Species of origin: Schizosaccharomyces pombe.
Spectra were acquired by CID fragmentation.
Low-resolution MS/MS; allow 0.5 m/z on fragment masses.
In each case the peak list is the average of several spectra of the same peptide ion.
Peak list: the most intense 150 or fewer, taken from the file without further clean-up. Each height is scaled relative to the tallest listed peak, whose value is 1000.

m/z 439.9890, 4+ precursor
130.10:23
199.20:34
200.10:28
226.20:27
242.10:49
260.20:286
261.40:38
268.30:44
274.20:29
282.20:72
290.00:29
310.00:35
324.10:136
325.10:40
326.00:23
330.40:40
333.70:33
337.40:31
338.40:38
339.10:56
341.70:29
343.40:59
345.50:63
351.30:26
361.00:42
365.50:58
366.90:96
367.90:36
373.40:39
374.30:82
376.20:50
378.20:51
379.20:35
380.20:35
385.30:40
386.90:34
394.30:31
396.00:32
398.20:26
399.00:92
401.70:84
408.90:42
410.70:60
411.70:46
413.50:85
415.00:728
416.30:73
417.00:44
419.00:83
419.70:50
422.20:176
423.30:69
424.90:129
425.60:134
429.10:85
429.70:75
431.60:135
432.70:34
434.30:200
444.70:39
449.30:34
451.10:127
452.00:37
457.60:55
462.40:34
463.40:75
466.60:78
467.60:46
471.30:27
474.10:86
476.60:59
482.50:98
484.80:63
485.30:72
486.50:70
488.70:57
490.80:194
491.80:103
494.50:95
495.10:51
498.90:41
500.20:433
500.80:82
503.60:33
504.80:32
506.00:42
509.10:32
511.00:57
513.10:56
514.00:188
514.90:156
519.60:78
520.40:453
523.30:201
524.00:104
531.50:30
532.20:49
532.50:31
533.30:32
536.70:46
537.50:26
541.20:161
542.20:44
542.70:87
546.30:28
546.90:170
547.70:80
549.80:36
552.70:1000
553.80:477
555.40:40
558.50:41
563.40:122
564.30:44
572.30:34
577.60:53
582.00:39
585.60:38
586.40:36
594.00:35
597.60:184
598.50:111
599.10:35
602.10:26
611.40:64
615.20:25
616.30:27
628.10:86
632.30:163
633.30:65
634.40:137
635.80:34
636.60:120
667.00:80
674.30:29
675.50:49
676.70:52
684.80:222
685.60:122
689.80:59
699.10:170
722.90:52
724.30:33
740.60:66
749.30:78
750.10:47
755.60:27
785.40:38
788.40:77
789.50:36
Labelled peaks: 260.20 is y2, 632.30 is y5, 788.40 is y7, 541.20 is y10 2+, 520.40 is y14 3+, 552.70 is y15 3+, 199.20 is b2, 514.00 is b10 2+, 628.10 is b12 2+, 684.80 is b13 2+, 500.20 is b14 3+, 563.40 is b5 or b11 2+, 633.30 is y5 13C, 789.50 is y7 13C
Candidate peptides:
#1 TPNLHLVGHGVENEIK | very strong
Chemical formula: C77H125N23O24
Share of listed intensity explained: 26%
Bond coverage: 9 of 15
Organism: Schizosaccharomyces pombe